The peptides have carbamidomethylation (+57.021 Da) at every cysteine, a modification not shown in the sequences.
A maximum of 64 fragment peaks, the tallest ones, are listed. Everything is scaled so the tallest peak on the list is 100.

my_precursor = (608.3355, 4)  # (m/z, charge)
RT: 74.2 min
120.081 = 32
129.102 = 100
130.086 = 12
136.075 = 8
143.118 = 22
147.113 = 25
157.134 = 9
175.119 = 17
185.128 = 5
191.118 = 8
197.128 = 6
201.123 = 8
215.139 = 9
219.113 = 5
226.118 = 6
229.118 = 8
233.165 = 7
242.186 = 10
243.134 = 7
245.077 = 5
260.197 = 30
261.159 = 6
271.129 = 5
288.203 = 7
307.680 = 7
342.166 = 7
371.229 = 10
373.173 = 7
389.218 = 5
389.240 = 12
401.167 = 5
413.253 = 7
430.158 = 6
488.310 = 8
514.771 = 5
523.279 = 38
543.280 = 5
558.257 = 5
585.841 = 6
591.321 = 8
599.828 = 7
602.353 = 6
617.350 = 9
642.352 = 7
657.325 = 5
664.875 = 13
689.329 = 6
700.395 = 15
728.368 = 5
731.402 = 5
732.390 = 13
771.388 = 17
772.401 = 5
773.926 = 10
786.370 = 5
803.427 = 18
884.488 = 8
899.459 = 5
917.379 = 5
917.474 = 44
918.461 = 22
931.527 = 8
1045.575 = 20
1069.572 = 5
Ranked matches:
#1 LKDEGVELFAIGIKNADEVELK (99%)
Modified residues: none | Formula: C109H180N26O36 | Monoisotopic mass: 2429.3054 Da | Bonds covered: 16 of 21 | Protein: Collagen alpha-1(XII) chain (COL12A1, Q99715) | Location: 1323-1344 | Protein's organism: Homo sapiens | Precursor neutral mass: 2429.313 Da | Residues whose order the peaks leave open: L1-K2, D3-G5, I11-I13
Fragment matches:
mz,ion
147.11,y1
260.20,y2
389.24,y3
488.31,y4
617.35,y5
732.39,y6
803.43,y7
917.47,y8
523.28,y9^2
664.88,y12^2
700.40,y13^2
773.93,y14^2
242.19,b2
543.28,b5
642.35,b6
771.39,b7
884.49,b8
129.10,y1-H2O
130.09,y1-NH3
371.23,y3-H2O
899.46,y8-H2O
514.77,y9-NH3^2
599.83,b11-NH3^2
157.13,AI-CO internal
185.13,AI internal
191.12,FA-CO internal
201.12,VE-CO internal
215.14,EL-CO internal
219.11,FA internal
229.12,VE internal
233.17,LF-CO internal
243.13,EL internal
245.08,DE internal
261.16,LF internal
373.17,KDE internal
389.22,FAIG internal
401.17,DEGV internal
413.25,GIKN internal
430.16,NADE internal
120.08,imm. F

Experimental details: This one is from Homo sapiens. Sample details: clinical group: histologically normal; time: fetal; material: gut; extract: basic reversed-phase peptide fractionation; method: basic reversed-phase fractionation, LTQ Orbitrap Elite; fraction: 23. Enzyme: trypsin. Which fragmentation method? HCD.